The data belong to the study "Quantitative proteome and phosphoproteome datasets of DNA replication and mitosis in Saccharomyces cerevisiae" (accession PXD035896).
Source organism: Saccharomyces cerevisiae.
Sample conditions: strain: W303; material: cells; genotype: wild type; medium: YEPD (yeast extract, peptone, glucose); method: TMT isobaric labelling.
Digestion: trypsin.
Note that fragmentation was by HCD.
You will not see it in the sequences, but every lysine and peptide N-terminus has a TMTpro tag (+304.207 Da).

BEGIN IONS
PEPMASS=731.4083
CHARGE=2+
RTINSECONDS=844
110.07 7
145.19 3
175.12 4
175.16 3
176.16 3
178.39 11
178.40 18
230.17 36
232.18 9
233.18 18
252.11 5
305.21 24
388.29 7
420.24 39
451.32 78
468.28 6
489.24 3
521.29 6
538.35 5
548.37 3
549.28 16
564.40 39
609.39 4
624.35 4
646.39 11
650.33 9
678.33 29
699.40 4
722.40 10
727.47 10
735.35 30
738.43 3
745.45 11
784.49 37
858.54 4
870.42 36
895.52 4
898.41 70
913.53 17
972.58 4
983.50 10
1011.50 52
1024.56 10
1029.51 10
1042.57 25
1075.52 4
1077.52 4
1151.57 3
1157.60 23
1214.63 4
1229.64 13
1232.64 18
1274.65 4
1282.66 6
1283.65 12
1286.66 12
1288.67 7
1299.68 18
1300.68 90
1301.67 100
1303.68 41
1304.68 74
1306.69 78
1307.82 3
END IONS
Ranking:
- DEEGYLK [99%]
Modifications: only the fixed ones
Theoretical neutral mass: 1460.8008 Da
Intensity explained: 44%
Backbone bonds with an ion: 6 of 6
Protein match: Protein transport protein SEC23 (SEC23, P15303)
Observed mass: 1460.802 Da
Fragment assignments: 305.21 (cleaved tag) | 420.24 (b1) | 451.32 (y1) | 521.29 (a2) | 549.28 (b2) | 564.40 (y2) | 650.33 (a3) | 678.33 (b3) | 722.40 (parent-H2O++) | 727.47 (y3) | 735.35 (b4) | 784.49 (y4) | 870.42 (a5) | 895.52 (y5-H2O) | 898.41 (b5) | 913.53 (y5) | 983.50 (a6) | 1011.50 (b6) | 1024.56 (y6-H2O) | 1042.57 (y6)